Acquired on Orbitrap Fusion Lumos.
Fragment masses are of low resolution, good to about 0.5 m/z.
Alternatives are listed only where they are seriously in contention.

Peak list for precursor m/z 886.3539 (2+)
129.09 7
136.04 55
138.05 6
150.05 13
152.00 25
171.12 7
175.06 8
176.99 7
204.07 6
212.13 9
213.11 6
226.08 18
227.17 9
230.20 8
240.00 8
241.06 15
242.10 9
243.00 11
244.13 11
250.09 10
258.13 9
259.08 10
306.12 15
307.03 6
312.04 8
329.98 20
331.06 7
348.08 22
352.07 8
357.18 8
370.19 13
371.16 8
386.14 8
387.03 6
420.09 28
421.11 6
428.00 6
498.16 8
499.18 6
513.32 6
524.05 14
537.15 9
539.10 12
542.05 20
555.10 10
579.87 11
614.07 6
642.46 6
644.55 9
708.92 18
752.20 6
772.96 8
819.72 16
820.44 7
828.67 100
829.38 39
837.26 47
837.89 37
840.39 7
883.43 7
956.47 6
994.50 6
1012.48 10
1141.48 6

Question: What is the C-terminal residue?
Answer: Arginine (R)

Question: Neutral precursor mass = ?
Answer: The calculation (m/z − 1.00728) × 2 returns 1770.693 Da.

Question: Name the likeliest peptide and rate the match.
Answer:
1) QEEEEEEEERLS[+79.9663]R (prob. 99%)

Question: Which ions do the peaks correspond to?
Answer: y1 175.06; a2 230.20; b2-H2O 240.00; b2-NH3 241.06; b2 258.13; y3-H3PO4 357.18; b3-NH3 370.19; b4-H2O 498.16; y4-H3PO4 513.32; y9-H3PO4++ 579.87; y5-H3PO4 642.46; y10-H3PO4++ 644.55; y11-H3PO4++ 708.92; parent-H3PO4++ 837.26

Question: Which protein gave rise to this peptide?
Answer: Chromogranin-A (Chga, P26339), residues 339 to 351.

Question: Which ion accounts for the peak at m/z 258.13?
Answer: m/z 258.13 is identified as b2, representing the first 2 residues (QE), charge 1+.